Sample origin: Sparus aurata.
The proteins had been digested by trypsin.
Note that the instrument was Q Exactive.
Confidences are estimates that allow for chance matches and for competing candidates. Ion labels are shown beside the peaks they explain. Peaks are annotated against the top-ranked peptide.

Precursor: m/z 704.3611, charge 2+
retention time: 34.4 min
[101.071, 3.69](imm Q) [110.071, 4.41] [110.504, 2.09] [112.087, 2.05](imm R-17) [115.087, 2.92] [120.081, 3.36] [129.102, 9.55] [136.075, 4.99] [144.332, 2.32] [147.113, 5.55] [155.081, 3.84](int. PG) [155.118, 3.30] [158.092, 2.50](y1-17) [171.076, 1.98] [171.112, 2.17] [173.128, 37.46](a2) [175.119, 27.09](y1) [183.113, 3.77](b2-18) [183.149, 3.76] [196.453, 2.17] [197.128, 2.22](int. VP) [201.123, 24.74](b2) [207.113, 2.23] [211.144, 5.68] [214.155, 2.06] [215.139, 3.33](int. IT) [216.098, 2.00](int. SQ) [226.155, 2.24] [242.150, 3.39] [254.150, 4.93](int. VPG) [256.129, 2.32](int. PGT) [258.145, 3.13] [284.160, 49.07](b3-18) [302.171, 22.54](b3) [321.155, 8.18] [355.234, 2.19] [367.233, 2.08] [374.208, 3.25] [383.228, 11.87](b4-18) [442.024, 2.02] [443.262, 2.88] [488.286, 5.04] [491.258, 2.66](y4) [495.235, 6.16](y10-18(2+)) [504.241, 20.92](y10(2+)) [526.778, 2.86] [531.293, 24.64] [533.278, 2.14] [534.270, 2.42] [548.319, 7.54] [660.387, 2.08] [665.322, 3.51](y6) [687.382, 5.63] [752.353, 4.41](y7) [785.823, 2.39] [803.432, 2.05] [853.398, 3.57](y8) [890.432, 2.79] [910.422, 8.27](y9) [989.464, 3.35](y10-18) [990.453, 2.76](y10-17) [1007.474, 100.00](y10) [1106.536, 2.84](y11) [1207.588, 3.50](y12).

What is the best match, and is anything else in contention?
1. SITVPGTSSSTSQR - 90%

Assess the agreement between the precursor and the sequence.
Error +5.3 ppm vs. calculated m/z 704.3573.

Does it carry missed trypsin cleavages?
No, none.

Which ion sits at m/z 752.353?
The identity of the m/z 752.353 peak is y7: the last 7 residues (SSSTSQR), charge 1+.